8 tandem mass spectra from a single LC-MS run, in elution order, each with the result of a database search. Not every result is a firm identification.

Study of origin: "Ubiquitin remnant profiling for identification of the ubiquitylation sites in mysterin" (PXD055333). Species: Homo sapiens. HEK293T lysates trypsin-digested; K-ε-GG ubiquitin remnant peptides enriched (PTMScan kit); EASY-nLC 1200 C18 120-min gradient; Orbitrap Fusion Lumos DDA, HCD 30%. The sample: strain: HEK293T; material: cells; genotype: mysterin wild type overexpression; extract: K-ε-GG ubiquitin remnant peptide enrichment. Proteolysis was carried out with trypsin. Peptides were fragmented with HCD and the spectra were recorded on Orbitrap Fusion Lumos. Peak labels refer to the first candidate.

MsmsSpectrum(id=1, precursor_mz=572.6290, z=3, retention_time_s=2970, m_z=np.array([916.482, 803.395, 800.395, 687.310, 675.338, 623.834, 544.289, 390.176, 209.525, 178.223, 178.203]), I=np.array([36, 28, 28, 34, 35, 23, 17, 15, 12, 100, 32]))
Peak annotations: 675.338 y4; 803.395 y5; 916.482 y6; 687.310 b6; 800.395 b7
Assignment: HAEYSVILQEK[+114.0429]ER 90%
Formula: C74H118N22O25 | Mass error: +0.8 ppm | Matched intensity: 45% | Species: Homo sapiens

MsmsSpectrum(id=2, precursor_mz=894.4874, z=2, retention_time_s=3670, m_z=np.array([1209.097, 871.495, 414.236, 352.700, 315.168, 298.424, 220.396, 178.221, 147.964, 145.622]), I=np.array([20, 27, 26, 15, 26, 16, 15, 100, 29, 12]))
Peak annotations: 871.495 y8; 315.168 b3; 414.236 b4
Assignment: TVNVVQFEPSK[+114.0429]GAIGK 55%; other 45%

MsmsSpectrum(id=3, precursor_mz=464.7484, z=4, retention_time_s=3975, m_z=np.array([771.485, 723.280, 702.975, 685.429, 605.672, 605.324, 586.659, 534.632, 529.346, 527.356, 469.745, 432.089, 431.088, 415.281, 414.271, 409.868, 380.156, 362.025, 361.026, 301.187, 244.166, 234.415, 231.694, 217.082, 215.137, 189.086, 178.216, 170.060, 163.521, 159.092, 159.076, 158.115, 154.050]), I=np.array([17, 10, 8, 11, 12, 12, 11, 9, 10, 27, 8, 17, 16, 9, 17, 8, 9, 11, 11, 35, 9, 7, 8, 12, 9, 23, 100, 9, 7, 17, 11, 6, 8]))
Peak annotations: 244.166 y2; 301.187 y3; 414.271 y4; 527.356 y5; 159.092 imm W
Assignment: WSHEAEFSK[+114.0429]ILIGPK 90%
Formula: C86H130N22O24 | Mass error: +0.9 ppm | Matched intensity: 21% | Species: Homo sapiens

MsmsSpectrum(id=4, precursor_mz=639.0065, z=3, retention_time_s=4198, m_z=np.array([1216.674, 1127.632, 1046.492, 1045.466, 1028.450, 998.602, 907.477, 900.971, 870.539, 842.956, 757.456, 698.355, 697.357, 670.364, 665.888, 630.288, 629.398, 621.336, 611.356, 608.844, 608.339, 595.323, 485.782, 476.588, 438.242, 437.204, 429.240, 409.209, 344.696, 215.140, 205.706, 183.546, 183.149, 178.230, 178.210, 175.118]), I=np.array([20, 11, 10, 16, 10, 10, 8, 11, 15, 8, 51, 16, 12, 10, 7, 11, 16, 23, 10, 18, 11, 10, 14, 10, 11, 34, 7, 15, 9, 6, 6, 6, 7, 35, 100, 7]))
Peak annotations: 175.118 y1; 629.398 y5; 757.456 y6; 870.539 y7; 998.602 y8; 1127.632 y9; 1045.466 b8; 1028.450 b8-NH3
Assignment: K[+114.0429]GTQC[+57.0215]VEQIQELVLR 90%
Formula: C80H139N25O27S | Mass error: -0.8 ppm | Matched intensity: 23% | Species: Homo sapiens

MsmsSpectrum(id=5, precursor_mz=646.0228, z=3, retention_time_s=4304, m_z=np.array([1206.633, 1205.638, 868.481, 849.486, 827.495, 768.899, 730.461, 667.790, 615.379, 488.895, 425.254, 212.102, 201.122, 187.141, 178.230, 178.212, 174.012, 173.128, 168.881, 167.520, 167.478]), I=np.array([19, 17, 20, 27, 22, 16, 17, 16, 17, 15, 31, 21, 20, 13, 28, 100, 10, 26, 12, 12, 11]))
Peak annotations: 615.379 y5; 849.486 y7; 425.254 y7 2+; 1206.633 y10; 868.481 y14 2+; 201.122 b2; 173.128 a2
Assignment: SLSLSK[+114.0429]LEDPHVDIIR 90%
Formula: C84H142N24O28 | Mass error: +2.1 ppm | Matched intensity: 34% | Species: Homo sapiens

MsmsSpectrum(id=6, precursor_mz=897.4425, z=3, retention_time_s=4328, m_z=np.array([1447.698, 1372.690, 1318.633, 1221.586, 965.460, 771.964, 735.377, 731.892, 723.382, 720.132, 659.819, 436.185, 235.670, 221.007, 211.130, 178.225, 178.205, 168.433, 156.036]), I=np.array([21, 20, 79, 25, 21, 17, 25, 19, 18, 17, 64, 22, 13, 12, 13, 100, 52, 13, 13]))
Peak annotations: 436.185 y3; 735.377 y6; 1221.586 y11; 1318.633 y12; 659.819 y12 2+; 1447.698 y13; 1372.690 b12
Assignment: NLGK[+114.0429]MTANSVLEPGNSEVSLVC[+57.0215]EK 60%; other 40%

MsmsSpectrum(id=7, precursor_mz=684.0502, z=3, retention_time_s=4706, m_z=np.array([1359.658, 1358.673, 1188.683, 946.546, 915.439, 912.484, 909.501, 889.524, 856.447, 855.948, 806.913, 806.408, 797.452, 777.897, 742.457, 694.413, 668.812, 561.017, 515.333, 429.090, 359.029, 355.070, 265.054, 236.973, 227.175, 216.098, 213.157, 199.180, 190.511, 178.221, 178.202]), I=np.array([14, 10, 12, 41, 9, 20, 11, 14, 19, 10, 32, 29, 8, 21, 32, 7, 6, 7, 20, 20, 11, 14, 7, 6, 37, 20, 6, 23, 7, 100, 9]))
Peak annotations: 1358.673 y12; 777.897 y14 2+; 806.408 y15 2+; 855.948 y16 2+; 912.484 y17 2+; 227.175 b2; 199.180 a2; 806.913 y15 2+ M+1; 856.447 y16 2+ M+1
Assignment: ILLVGPVGSGK[+114.0429]SSFFNSVK 45%; ILLVGPVGSGKSSFFNSVK[+114.0429] 40%
Same sequence; the site is what is uncertain.
Species: Homo sapiens

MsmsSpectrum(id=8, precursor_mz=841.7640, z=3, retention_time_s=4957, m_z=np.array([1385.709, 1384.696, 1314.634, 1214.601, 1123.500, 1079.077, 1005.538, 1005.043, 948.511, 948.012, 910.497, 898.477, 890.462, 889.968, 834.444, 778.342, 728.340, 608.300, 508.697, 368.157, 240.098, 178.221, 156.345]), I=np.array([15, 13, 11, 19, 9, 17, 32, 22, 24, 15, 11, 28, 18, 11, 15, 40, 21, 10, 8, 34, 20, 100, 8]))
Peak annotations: 834.444 y6; 1214.601 y10; 1384.696 y12; 898.477 y16 2+; 948.012 y17 2+; 1005.043 y18 2+; 240.098 b2; 368.157 b3; 728.340 b6; 889.968 y16-NH3 2+; 890.462 y16-NH3 2+ M+1; 948.511 y17 2+ M+1; 1005.538 y18 2+ M+1; 1385.709 y12 M+1
Assignment: [-17.0265]-QQQFNVQALVAVGDHASK[+114.0429]QMVK 90%
Formula: C109H175N33O34S | Mass error: +0.1 ppm | Matched intensity: 57% | Species: Homo sapiens